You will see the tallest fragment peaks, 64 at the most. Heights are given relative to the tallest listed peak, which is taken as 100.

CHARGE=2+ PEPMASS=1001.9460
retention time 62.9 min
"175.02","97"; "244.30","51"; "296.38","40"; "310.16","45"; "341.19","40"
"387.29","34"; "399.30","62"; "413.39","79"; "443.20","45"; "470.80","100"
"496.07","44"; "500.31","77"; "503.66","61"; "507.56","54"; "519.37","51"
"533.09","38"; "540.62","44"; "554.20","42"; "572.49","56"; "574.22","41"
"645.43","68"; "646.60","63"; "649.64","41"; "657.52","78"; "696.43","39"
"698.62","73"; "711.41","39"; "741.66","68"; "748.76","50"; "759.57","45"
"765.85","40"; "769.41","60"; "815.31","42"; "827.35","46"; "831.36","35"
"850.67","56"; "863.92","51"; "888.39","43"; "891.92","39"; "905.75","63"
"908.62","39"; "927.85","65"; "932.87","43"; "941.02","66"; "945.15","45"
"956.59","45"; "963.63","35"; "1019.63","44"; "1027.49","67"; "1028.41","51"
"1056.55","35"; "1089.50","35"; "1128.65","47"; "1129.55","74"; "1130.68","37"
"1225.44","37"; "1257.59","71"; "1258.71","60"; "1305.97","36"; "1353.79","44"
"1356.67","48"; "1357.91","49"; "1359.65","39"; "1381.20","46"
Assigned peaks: y1 +R = 175.02, y3 +HT = 413.39, y5 +DE = 657.52, y7 +GI = 827.35, y8 +E = 956.59, y9 +A = 1027.49, y10 +T = 1128.65, y11 +E = 1257.59, y12 +V = 1356.67, b3 +WAE = 387.29, y9 13C = 1028.41, y11 13C = 1258.71
Candidate sequences:
1) WAEEMVETAEGIDEHTR [99%]
PTMs: none; Share of listed intensity explained: 22%; Order taken from the database: W1-E3, E4-M5, G11-I12, D13-E14, H15-T16

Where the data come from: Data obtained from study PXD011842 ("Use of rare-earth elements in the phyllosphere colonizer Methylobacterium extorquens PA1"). The sample comes from Methylorubrum extorquens PA1. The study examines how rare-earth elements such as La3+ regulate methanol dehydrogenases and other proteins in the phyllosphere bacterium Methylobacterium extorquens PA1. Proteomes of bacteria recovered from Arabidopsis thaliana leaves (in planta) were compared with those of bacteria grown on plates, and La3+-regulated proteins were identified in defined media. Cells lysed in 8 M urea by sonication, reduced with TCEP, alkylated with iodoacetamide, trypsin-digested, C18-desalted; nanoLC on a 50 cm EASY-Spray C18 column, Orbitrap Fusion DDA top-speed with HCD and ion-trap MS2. Recorded for this sample: strain: PA1; material: bacterial cells. Proteins were cut into peptides with trypsin. Precursors were fragmented using HCD; instrument: Orbitrap Fusion. Low-resolution MS/MS; allow 0.5 m/z on fragment masses.